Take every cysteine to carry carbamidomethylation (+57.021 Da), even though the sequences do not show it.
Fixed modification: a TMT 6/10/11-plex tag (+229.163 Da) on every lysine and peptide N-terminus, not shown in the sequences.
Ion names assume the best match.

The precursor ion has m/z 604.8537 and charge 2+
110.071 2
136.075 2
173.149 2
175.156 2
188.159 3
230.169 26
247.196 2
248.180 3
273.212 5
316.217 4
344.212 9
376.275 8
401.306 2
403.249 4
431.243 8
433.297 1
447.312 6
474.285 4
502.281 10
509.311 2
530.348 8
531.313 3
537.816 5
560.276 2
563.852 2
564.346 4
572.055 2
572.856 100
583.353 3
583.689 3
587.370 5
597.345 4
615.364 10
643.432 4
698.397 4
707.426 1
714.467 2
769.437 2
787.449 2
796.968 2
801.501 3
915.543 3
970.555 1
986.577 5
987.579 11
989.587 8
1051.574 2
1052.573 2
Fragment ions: [(376.275, "y1 +K"), (447.312, "y2 +A"), (707.426, "y4 +LM(+15.99)"), (344.212, "b1 +N"), (431.243, "b2 +S"), (502.281, "b3 +A"), (615.364, "b4 +L"), (530.348, "y3-CH4SO"), (643.432, "y4-CH4SO"), (714.467, "y5-CH4SO"), (801.501, "y6-CH4SO"), (698.397, "b5-CH4SO"), (769.437, "b6-CH4SO"), (316.217, "a1"), (403.249, "a2"), (474.285, "a3"), (587.370, "a4"), (572.856, "prec-CH4SO(2+)"), (230.169, "intact tag")]
Proposed sequence: NSALM(+15.99)AK, 0.99
Share of listed intensity explained: 71%
Bonds covered: 6 of 6
Measured neutral mass: 1207.693 Da
Order not fixed by the main ion series: none

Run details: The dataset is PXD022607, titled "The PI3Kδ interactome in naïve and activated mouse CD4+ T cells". Organism: Mus musculus. Sample details: material: CD4+ T cell blasts; extract: streptavidin affinity purification; mixed: p110δ-AviTag vs control pull-down, unstimulated vs TCR-stimulated. Proteolysis was carried out with trypsin. Instrument: Q Exactive Plus (fragmentation by HCD).